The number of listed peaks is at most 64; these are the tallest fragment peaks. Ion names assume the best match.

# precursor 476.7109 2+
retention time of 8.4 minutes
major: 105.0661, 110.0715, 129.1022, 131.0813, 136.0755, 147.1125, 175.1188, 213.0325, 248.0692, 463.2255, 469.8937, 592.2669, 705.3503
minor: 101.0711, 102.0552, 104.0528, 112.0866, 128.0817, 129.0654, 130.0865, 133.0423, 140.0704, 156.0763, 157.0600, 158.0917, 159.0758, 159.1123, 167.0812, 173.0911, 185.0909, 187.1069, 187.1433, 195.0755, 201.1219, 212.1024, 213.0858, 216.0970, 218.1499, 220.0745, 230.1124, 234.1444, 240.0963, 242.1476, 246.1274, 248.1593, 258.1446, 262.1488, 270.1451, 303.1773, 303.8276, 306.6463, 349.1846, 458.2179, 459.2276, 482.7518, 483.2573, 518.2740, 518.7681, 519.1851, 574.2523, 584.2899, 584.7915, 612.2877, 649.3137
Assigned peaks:
175.1188 y1+
262.1488 y2+
349.1846 y3+
463.2255 y4+
592.2669 y5+
705.3503 y6+
248.0692 b2+
158.0917 y1-NH3+
574.2523 y5-H2O+
220.0745 a2+
102.0552 imm E
112.0866 imm R-NH3
133.0423 imm C(cam)
Peptide call: SC[+57.0215]LENSSR
How sure: 99%
PTMs: carbamidomethylation on C2
Chemical formula: C35H61N13O16S
Error: -0.8 ppm
Bonds covered: 6 of 7
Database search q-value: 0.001
Protein's organism: Homo sapiens
Observed mass: 951.407 Da
Order not shown by the fragments: S1-C2

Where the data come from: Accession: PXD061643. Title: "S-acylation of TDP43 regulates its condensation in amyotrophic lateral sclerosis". Sample from Homo sapiens. SH-SY5Y cells expressing TurboID-TDP43-Flag, its C244A mutant, or a control vector were incubated with 50 µM biotin for 16 h. Cells were lysed in RIPA or urea buffer, biotinylated proteins were pulled down with streptavidin beads, and samples were analysed on a Q Exactive. Conditions of this sample: strain: SH-SY5Y; material: cells; genotype: TurboID-TDP43 C244A mutant; extract: streptavidin pull-down. Protein digestion was performed with trypsin. Measured on Q Exactive (HCD).